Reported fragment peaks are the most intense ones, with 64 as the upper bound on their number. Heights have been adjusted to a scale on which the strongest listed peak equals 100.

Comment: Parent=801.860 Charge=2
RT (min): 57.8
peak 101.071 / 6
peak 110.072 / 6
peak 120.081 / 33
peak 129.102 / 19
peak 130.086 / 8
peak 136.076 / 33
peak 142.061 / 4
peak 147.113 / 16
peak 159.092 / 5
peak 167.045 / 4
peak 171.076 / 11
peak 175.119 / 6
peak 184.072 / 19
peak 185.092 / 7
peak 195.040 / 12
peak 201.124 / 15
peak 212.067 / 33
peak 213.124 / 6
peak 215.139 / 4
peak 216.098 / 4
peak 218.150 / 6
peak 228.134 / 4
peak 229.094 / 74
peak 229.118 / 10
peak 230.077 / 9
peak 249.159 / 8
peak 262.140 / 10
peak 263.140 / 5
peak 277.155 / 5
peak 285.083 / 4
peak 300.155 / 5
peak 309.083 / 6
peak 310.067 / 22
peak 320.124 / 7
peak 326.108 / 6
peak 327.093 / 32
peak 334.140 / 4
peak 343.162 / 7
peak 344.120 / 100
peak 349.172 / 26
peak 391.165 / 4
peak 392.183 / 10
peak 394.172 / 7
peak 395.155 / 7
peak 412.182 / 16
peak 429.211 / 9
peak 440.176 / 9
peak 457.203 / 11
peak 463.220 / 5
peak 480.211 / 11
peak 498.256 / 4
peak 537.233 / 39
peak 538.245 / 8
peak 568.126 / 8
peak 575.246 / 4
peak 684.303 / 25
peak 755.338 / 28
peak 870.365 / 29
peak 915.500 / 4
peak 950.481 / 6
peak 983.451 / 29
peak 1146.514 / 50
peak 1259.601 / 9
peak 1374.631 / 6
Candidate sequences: {"NNDIYLDAFGMSDK": "99%"}
Monoisotopic mass: 1601.7032 Da | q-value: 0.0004 | Protein: Bruno 1, isoform F (bru1, Q8IP89) | Taxon: Drosophila melanogaster | Observed mass: 1601.705 Da | Order not fixed by the main ion series: none
Marked peaks: {"Imm-F": 120.081, "y1-H2O": 129.102, "y1-NH3": 130.086, "Imm-Y": 136.076, "y1": 147.113, "int(DI-CO)": 201.124, "b2-NH3": 212.067, "b2": 229.094, "int(DI)": 229.118, "int(ND)": 230.077, "int(IY-CO)": 249.159, "y2": 262.140, "int(IY)": 277.155, "int(LDA)": 300.155, "b3-H2O": 326.108, "b3-NH3": 327.093, "int(DAF)": 334.140, "int(NDI)": 343.162, "b3": 344.120, "y3": 349.172, "int(DIY)": 392.183, "a4": 429.211, "b4-NH3": 440.176, "b4": 457.203, "int(YLDA)": 463.220, "y4": 480.211, "y5": 537.233, "y6": 684.303, "y7": 755.338, "y8": 870.365, "y9": 983.451, "y10": 1146.514, "y11": 1259.601, "y12": 1374.631}

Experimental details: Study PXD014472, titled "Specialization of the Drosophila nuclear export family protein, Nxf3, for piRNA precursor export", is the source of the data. organism=Drosophila melanogaster. Sample conditions: strain: w1118; material: ovary; genotype: wild type (control); time: 3-5 days old; treatment: Nxf3 immunoprecipitation; extract: anti-Nxf3 immunoprecipitate, on-bead trypsin digest. The peptides result from digestion with trypsin. For these measurements the instrument was Q Exactive HF and fragmentation was done by HCD.